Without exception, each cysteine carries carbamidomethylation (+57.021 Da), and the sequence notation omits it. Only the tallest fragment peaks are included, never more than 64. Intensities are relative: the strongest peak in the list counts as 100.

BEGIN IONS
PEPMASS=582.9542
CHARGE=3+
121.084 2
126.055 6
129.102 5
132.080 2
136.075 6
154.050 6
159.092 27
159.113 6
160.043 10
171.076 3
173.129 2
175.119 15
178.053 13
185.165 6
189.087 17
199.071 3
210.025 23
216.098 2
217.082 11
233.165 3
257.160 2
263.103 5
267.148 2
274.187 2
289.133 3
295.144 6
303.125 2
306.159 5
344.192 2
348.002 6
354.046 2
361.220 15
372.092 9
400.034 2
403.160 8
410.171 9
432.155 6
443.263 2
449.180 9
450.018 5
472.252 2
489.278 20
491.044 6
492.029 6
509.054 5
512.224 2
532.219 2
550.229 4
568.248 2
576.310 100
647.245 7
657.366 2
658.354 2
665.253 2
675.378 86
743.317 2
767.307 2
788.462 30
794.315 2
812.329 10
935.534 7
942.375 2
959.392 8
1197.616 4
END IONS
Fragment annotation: [(159.09, "immonium W"), (175.12, "y1"), (189.09, "a2"), (199.07, "b2-H2O"), (216.10, "SQ internal"), (217.08, "b2"), (257.16, "y2-NH3"), (263.10, "FD internal"), (267.15, "FF-CO internal"), (274.19, "y2"), (295.14, "FF internal"), (344.19, "y3-NH3"), (361.22, "y3"), (403.16, "b3"), (410.17, "FDF internal"), (449.18, "WFD internal"), (472.25, "y4-NH3"), (489.28, "y4"), (532.22, "b4-H2O"), (550.23, "b4"), (576.31, "y5"), (647.25, "b5-H2O"), (657.37, "y6-H2O"), (658.35, "y6-NH3"), (665.25, "b5"), (675.38, "y6"), (788.46, "y7"), (794.32, "b6-H2O"), (812.33, "b6"), (935.53, "y8"), (959.39, "b7"), (1197.62, "y10")]
Ranked matches:
1. SEWFDFFIVSQSVR (prob. 99%)
PTMs: none
Explained intensity: 73%
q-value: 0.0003
Precursor neutral mass: 1745.841 Da

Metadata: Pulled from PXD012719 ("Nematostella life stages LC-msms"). The biological material was derived from Nematostella vectensis. The sample was digested using trypsin. Acquisition instrument: Q Exactive. Fragment m/z values are singly charged equivalents where a charge could be assigned, and as recorded otherwise.